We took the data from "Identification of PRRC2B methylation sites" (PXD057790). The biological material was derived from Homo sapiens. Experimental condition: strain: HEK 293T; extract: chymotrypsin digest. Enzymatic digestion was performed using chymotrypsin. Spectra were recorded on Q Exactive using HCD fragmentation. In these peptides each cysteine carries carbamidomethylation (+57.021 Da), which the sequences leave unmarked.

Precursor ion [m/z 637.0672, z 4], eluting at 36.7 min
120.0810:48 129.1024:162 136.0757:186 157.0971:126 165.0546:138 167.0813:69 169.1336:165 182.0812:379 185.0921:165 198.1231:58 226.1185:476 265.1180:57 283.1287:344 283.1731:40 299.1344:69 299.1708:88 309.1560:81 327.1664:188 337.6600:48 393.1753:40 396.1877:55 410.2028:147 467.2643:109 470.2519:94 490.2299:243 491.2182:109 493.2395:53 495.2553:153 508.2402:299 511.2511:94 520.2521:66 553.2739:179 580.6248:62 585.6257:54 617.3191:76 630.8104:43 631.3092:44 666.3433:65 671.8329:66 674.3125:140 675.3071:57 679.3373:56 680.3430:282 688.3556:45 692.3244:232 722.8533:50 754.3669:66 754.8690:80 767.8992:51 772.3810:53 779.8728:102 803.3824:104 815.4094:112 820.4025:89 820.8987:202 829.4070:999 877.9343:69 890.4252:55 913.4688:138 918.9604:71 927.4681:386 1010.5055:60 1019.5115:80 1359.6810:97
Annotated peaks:
* 120.0810 = immonium F
* 136.0757 = immonium Y
* 157.0971 = PS-CO internal
* 167.0813 = PS-H2O internal
* 182.0812 = y1
* 185.0921 = PS internal
* 198.1231 = PQ-CO internal
* 226.1185 = PQ internal
* 265.1180 = y2-H2O
* 283.1287 = y2
* 299.1344 = PSGG internal
* 309.1560 = PQT-H2O internal
* 327.1664 = PQT internal
* 393.1753 = y3-H2O
* 396.1877 = PSGGP internal
* 410.2028 = PSPQ internal
* 470.2519 = b4
* 490.2299 = y4-H2O
* 491.2182 = y4-NH3
* 495.2553 = PSGGPV internal
* 508.2402 = y4
* 511.2511 = PSPQT internal
* 553.2739 = b16 3+
* 585.6257 = b17 3+
* 617.3191 = b5
* 630.8104 = b11 2+
* 631.3092 = b11 2+ 13C
* 671.8329 = b12-NH3 2+
* 674.3125 = y6-H2O
* 680.3430 = b12 2+
* 688.3556 = b6
* 692.3244 = y6
* 772.3810 = b14 2+
* 803.3824 = b7
* 820.4025 = b16-H2O 2+
* 820.8987 = b16-NH3 2+
* 829.4070 = b16 2+
* 877.9343 = b17 2+
* 918.9604 = b18-NH3 2+
* 927.4681 = b18 2+
* 1010.5055 = b20-H2O 2+
* 1019.5115 = b20 2+
* 1359.6810 = b12
Interpretation: KGFHFADSKQNVPSGGPVPSPQTY
Confidence: 0.99
Elemental formula: C115H169N31O35
Monoisotopic mass: 2544.2397 Da
Precursor error: -0.0 ppm
Backbone bonds with an ion: 13 of 23
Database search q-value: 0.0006
Protein: Protein PRRC2B (PRRC2B, Q5JSZ5)
Residues: 2134-2157
Protein's organism: Homo sapiens
Observed mass: 2544.240 Da
Cleavage: one end was not made by the enzyme